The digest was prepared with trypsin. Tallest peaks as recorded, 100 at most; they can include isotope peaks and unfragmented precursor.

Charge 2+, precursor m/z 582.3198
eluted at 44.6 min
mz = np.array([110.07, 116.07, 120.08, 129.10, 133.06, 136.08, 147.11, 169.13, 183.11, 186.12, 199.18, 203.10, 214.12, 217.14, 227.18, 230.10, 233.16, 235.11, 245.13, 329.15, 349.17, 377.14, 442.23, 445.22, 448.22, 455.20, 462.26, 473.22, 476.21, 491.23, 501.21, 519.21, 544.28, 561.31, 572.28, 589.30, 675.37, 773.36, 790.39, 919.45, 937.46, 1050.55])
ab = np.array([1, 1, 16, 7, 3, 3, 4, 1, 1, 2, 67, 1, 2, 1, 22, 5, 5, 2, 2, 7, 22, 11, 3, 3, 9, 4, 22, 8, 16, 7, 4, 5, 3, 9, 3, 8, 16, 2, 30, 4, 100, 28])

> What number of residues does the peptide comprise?
Length: 10 residues.

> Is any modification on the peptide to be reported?
No, none.

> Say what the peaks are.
[(147.11, "y1 +K"), (349.17, "y3 +SD"), (462.26, "y4 +I"), (675.37, "y6 +NV"), (790.39, "y7 +D"), (937.46, "y8 +F"), (1050.55, "y9 +L"), (227.18, "b2 +IL"), (129.10, "y1-H2O"), (773.36, "y7-NH3"), (919.45, "y8-H2O"), (199.18, "a2"), (186.12, "int(NV-CO)"), (214.12, "int(NV)"), (377.14, "int(FDN)"), (442.23, "int(DNVI)"), (476.21, "int(FDNV)"), (120.08, "imm F")]

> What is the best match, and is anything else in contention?
* ILFDNVISDK, 0.99

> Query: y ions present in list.
y1, y3, y4, y6, y7, y8 and y9.

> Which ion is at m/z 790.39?
The ion at m/z 790.39 is y7, corresponding to the last 7 residues (DNVISDK), charge 1+.

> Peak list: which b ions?
b2.